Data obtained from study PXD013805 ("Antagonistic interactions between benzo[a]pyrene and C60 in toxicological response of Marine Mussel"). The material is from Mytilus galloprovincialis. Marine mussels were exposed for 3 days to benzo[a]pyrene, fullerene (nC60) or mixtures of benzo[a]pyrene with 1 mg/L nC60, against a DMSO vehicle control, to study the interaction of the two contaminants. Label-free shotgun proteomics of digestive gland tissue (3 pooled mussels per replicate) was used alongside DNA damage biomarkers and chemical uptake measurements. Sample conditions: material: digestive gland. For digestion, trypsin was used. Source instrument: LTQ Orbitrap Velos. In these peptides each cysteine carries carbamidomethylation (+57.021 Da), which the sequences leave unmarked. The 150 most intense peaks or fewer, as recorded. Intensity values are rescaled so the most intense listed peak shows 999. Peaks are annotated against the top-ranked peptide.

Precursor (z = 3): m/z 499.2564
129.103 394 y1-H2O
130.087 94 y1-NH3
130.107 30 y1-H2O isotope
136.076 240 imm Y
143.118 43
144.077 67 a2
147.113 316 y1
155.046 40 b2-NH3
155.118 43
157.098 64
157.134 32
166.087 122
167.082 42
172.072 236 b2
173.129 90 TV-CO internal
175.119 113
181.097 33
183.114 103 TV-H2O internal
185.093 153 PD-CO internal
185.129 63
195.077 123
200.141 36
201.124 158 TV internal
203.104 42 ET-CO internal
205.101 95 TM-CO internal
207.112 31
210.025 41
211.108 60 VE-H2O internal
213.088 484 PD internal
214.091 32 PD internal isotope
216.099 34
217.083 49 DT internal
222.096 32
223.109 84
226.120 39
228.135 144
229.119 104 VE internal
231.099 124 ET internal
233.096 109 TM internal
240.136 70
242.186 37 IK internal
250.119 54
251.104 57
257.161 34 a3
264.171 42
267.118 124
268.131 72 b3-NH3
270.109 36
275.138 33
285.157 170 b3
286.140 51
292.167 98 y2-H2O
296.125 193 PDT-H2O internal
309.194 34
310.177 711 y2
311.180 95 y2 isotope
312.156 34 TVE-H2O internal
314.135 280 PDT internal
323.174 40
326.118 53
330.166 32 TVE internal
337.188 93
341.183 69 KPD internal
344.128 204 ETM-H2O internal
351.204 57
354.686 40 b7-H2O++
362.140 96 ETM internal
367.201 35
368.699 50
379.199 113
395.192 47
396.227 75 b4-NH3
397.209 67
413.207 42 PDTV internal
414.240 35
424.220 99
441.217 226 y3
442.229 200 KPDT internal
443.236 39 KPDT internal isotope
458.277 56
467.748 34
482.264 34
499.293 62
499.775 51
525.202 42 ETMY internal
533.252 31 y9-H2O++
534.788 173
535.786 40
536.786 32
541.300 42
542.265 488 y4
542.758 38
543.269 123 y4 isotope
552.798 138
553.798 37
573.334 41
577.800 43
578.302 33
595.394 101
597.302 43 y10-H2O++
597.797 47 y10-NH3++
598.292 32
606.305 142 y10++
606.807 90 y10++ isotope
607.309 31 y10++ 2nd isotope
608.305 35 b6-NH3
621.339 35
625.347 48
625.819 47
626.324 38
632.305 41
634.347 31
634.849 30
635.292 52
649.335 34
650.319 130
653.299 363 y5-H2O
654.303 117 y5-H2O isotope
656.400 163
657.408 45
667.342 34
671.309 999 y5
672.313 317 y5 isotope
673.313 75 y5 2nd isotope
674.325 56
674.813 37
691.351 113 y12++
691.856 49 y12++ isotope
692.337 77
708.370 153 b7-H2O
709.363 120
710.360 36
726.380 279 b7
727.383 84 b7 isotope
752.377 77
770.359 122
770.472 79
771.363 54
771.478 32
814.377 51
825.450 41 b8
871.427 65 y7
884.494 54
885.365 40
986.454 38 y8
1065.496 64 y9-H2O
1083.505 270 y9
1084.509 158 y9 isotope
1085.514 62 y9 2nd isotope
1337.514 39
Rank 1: NGIKPDTVETMYK - almost certain
Mods: none; Calculated monoisotopic mass: 1494.7388 Da; Precursor error: +5.7 ppm; Matched intensity: 67%; Bonds covered: 12 of 12; From protein: Large ribosomal subunit protein uL18 (MGAL_10B016514, A0A8B6GGC2); Protein's organism: Mytilus galloprovincialis; Order not shown by the fragments: none